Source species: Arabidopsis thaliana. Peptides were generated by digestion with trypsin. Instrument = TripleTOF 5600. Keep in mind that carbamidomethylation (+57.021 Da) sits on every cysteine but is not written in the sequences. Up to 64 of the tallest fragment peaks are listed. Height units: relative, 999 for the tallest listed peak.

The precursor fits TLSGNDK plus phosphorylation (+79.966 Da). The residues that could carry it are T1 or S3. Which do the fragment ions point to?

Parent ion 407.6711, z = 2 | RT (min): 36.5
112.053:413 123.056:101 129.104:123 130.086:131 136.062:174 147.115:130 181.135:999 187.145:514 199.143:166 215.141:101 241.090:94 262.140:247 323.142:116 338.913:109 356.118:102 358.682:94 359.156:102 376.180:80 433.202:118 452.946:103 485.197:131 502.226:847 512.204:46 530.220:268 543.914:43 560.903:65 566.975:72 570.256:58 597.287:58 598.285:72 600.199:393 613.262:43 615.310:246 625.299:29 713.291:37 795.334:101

Site assignment: S3 (TLS(+79.97)GNDK). b2 at 215.141, y5 at 600.199 and y6 at 713.291 can be matched with the modification on S3, but not with it on T1.

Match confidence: 99%
Fragment annotation: 129.104 y1-H2O | 130.086 y1-NH3 | 147.115 y1 | 187.145 a2 | 215.141 b2 | 262.140 y2 | 358.682 prec-H3PO4++ | 359.156 y3-NH3 | 376.180 y3 | 433.202 y4 | 502.226 y5-H3PO4 | 570.256 b6-H3PO4 | 600.199 y5 | 615.310 y6-H3PO4 | 713.291 y6